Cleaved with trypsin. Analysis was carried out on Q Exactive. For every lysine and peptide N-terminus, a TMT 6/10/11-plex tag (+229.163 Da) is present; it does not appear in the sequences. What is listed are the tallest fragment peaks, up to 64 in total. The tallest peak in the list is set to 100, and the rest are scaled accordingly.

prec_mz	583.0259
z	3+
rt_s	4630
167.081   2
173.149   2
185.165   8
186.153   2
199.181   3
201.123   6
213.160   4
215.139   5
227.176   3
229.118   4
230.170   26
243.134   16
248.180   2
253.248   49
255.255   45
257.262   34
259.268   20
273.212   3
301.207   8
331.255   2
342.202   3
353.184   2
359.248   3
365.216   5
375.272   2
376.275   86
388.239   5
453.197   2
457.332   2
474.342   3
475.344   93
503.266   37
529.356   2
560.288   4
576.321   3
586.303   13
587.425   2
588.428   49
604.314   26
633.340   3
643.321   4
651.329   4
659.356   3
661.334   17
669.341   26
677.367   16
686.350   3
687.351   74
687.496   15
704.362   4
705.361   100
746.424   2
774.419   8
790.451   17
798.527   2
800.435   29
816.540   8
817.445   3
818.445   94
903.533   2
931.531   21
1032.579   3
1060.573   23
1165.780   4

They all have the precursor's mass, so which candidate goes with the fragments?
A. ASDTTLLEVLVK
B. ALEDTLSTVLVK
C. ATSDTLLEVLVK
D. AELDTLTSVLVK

A fits best. Counting the matched b and y ions gives 13 for A, 6 for B, 11 for C and 6 for D.

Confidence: 0.99
Labelled peaks: 376.275 -> y1 | 475.344 -> y2 | 588.428 -> y3 | 687.496 -> y4 | 816.540 -> y5 | 301.207 -> b1 | 388.239 -> b2 | 503.266 -> b3 | 604.314 -> b4 | 705.361 -> b5 | 818.445 -> b6 | 931.531 -> b7 | 1060.573 -> b8 | 359.248 -> y1-NH3 | 457.332 -> y2-H2O | 798.527 -> y5-H2O | 586.303 -> b4-H2O | 687.351 -> b5-H2O | 800.435 -> b6-H2O | 273.212 -> a1 | 576.321 -> a4 | 677.367 -> a5 | 790.451 -> a6 | 903.533 -> a7 | 1032.579 -> a8 | 185.165 -> int(VL-CO) | 199.181 -> int(LL-CO) | 201.123 -> int(EV-CO) | 213.160 -> int(VL) | 215.139 -> int(TL) | 227.176 -> int(LL) | 229.118 -> int(EV) | 243.134 -> int(LE) | 342.202 -> int(LEV) | 230.170 -> whole tag